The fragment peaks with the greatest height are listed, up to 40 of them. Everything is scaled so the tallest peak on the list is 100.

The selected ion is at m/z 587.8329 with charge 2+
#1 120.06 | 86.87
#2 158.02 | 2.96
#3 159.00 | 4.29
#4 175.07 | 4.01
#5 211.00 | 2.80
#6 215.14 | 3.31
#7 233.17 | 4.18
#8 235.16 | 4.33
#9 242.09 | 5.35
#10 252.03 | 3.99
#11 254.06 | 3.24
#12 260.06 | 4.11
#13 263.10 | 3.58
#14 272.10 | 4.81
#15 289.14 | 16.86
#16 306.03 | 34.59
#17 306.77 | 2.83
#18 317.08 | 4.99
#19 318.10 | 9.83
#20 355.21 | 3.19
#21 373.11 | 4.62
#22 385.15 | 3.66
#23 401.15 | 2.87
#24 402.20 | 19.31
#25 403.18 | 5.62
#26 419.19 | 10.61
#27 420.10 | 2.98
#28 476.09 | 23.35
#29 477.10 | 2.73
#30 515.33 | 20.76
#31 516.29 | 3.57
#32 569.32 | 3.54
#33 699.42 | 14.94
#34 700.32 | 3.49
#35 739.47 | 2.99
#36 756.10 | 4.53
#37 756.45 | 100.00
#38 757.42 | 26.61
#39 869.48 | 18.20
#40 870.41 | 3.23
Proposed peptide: (+43.01)-DFLGLALLGGR [very likely]
Modified residues: carbamylation on the N-terminus
Molecular formula: C53H87N15O15
Calculated mass: 1173.6506 Da
Precursor mass error: +0.5 ppm
Explained intensity: 87%
Bond coverage: 8 of 10
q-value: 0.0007
Measured neutral mass: 1173.651 Da
Stretches of unproven order: L5-A6
Ions assigned: y8 at 756.45; imm. F at 120.06; b2 at 306.03; y8 M+1 at 757.42; b4 at 476.09; y5 at 515.33; y4 at 402.20; y9 at 869.48; y3 at 289.14; y7 at 699.42; b3 at 419.19; y4 M+1 at 403.18; y3-NH3 at 272.10; b1 at 159.00; y1 at 175.07; y4-NH3 at 385.15; y5 M+1 at 516.29; y6-NH3 at 569.32; y7 M+1 at 700.32; y2-NH3 at 215.14; y9 M+1 at 870.41; y8-NH3 at 739.47; b3 M+1 at 420.10; y1-NH3 at 158.02; b3-H2O at 401.15; b4 M+1 at 477.10

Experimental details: Protease for the digest: trypsin. The spectra were recorded with HCD fragmentation. Fragments were measured at unit resolution, so match them within 0.5 m/z.